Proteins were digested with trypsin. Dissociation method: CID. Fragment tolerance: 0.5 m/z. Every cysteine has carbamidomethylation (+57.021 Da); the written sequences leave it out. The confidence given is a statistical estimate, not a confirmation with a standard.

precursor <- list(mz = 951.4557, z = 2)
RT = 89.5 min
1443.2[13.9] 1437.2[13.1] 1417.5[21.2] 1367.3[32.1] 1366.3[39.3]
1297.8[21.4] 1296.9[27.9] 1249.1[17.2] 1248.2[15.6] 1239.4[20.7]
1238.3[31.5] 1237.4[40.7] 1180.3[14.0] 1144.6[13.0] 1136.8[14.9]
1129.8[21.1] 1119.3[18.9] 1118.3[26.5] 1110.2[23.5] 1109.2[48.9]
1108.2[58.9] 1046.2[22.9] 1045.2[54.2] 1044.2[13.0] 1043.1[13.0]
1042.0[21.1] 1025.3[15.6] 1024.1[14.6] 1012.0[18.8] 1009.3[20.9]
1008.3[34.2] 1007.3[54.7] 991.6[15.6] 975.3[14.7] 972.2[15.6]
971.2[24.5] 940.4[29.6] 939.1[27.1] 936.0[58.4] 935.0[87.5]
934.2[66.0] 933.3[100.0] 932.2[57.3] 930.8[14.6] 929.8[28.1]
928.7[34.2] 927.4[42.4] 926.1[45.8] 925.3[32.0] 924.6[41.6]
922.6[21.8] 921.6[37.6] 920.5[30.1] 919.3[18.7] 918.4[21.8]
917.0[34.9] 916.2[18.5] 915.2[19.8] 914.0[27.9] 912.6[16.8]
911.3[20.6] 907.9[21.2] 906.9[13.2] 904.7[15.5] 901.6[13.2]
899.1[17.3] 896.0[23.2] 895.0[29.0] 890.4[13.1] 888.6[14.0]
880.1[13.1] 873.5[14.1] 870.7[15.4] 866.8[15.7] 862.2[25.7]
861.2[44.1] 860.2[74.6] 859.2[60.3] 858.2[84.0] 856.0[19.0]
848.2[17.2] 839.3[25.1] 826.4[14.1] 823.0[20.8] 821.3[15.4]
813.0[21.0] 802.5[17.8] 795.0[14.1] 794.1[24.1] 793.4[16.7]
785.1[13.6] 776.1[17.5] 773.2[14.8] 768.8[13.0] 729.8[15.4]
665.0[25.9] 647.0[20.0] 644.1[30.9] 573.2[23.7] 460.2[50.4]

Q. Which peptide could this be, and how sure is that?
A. FSDDAEETFSEALSLLK
How sure: 0.99

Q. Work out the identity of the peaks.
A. y4 = 460.2 | y5 = 573.2 | y6 = 644.1 | y7 = 773.2 | y8 = 860.2 | y9 = 1007.3 | y10 = 1108.2 | y11 = 1237.4 | y12 = 1366.3 | b6 = 665.0 | b7 = 794.1 | b8 = 895.0 | b9 = 1042.0 | b6-H2O = 647.0 | b7-H2O = 776.1 | b9-H2O = 1024.1 | b7 13C = 795.0 | y8 13C = 861.2 | y9 13C = 1008.3 | b9 13C = 1043.1 | y10 13C = 1109.2 | y11 13C = 1238.3 | y12 13C = 1367.3

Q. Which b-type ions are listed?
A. b6, b7, b8 and b9.